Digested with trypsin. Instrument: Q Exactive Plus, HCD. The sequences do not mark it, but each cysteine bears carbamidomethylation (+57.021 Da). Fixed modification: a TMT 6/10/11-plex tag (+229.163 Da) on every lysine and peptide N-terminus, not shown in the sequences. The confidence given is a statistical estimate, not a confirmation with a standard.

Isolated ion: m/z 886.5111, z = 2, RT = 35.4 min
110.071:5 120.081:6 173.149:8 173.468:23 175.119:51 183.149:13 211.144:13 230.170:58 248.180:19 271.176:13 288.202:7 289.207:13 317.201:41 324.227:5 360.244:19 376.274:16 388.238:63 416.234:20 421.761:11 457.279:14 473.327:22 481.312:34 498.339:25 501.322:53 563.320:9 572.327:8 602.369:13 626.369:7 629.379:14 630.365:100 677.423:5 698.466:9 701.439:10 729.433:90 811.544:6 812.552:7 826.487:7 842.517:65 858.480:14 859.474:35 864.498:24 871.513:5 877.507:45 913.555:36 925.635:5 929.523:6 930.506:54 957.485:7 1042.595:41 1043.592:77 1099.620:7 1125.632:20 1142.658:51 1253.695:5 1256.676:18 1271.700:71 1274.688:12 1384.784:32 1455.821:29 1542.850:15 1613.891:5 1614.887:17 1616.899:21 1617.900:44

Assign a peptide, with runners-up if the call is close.
1) SAIEVLAETMPILR, probability 0.99

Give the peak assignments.
mz,ion
175.119,y1
288.202,y2
498.339,y4
629.379,y5
859.474,y7
930.506,y8
1043.592,y9
1142.658,y10
1271.700,y11
1384.784,y12
1455.821,y13
317.201,b1
388.238,b2
501.322,b3
630.365,b4
729.433,b5
842.517,b6
913.555,b7
1042.595,b8
1274.688,b10
271.176,y2-NH3
481.312,y4-NH3
563.320,y10-NH3++
1253.695,y11-H2O
1125.632,b9-H2O
1256.676,b10-H2O
289.207,a1
360.244,a2
473.327,a3
602.369,a4
701.439,a5
877.507,precursor-H2O++
183.149,internal-PI-CO
211.144,internal-PI
324.227,internal-PIL
230.170,whole tag

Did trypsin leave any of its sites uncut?
None.

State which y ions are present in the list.
y1, y2, y4, y5, y7, y8, y9, y10, y11, y12 and y13.